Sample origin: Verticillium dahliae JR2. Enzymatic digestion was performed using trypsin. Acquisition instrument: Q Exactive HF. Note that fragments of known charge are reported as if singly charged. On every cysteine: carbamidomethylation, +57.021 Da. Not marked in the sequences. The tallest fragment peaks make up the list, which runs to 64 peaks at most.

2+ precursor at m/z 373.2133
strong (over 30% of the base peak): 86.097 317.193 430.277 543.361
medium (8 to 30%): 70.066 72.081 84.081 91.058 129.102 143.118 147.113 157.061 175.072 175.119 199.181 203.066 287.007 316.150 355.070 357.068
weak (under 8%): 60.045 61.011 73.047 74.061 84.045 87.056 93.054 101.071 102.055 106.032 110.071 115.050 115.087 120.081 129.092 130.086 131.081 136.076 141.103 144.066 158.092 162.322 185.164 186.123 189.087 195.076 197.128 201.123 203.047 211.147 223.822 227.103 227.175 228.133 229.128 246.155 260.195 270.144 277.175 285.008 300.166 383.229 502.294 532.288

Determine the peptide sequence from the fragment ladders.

A precursor at m/z 373.2133 with charge 2+ means a neutral mass of 744.412 Da.

y series, read from the C-terminus, starting from water plus a proton (19.018):
y1 175.119: +156.101 = R
y2 246.155: +71.036 = A
y3 317.193: +71.038 = A
y4 430.277: +113.084 = L/I
y5 543.361: +113.084 = L/I
Between the last y ion and the whole peptide (MH+): 202.06 = a gap (could be A + M, or D + S, in either order)

b ions, from the N-terminus, starting at a proton (1.007):
b2 203.066: +202.059 = a gap (could be A + M, or D + S, in either order)
b3 316.150: +113.084 = L/I

These singly charged ions give only part of the sequence: [gap 202.059]LLAAR. I and L are not distinguished.

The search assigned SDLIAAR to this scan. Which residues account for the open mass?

SD weighs 202.059, for the gap of 202.059.
Whole peptide: calculated 744.413 Da, measured 744.412.

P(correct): 0.98
Annotated peaks:
* 60.05 = a1
* 86.10 = L/I immonium
* 158.09 = y1-NH3
* 175.07 = a2
* 175.12 = y1
* 199.18 = int LI-CO
* 203.07 = b2
* 227.18 = int LI
* 229.13 = y2-NH3
* 246.16 = y2
* 300.17 = y3-NH3
* 316.15 = b3
* 317.19 = y3
* 430.28 = y4
* 543.36 = y5